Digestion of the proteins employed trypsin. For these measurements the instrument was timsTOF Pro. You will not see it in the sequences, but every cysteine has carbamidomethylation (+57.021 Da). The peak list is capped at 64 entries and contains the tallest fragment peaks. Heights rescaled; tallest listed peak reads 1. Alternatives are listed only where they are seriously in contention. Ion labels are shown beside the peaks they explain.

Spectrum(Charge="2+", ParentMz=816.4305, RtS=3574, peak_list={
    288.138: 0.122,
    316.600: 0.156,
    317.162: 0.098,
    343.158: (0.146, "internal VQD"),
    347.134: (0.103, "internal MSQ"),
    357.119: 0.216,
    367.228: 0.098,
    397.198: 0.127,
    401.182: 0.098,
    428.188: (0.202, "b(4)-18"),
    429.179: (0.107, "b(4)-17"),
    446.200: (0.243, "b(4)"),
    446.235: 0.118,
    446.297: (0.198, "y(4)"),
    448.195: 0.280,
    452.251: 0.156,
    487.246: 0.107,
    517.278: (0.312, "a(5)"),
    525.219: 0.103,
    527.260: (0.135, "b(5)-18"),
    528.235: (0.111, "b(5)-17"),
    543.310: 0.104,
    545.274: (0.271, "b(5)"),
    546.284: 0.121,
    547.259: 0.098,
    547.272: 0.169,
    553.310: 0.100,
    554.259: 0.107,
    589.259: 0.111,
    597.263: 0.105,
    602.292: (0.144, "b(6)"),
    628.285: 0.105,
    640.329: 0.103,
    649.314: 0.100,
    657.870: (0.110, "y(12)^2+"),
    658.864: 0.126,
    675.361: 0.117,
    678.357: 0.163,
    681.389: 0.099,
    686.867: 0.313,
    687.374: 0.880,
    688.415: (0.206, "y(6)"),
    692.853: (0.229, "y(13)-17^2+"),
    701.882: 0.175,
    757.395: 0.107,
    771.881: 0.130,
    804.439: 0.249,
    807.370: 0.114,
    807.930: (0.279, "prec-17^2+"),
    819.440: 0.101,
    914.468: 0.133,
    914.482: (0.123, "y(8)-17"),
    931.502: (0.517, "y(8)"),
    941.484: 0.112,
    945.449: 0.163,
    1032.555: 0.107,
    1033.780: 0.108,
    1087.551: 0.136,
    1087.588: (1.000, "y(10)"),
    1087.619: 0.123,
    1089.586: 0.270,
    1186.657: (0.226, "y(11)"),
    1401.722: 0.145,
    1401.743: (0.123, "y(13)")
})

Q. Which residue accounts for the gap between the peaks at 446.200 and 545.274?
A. They sit 99.074 apart, and that matches valine (V) (residue mass 99.068).

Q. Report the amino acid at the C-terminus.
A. Lysine (K)

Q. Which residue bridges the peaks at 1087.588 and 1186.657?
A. For a gap of 99.069, the match is valine (V), with residue mass 99.068.

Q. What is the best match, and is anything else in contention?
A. VMSQVGVQDLESLVK
Assignment confidence: almost certain

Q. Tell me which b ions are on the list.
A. b4, b5 and b6.

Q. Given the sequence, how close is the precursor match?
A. m/z (calc) = 816.4373; error = -8.3 ppm.

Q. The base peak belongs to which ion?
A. The identity of the m/z 1087.588 peak is y(10): the last 10 residues (GVQDLESLVK), charge 1+.

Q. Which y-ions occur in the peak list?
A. y4, y6, y8, y10, y11, y12 and y13.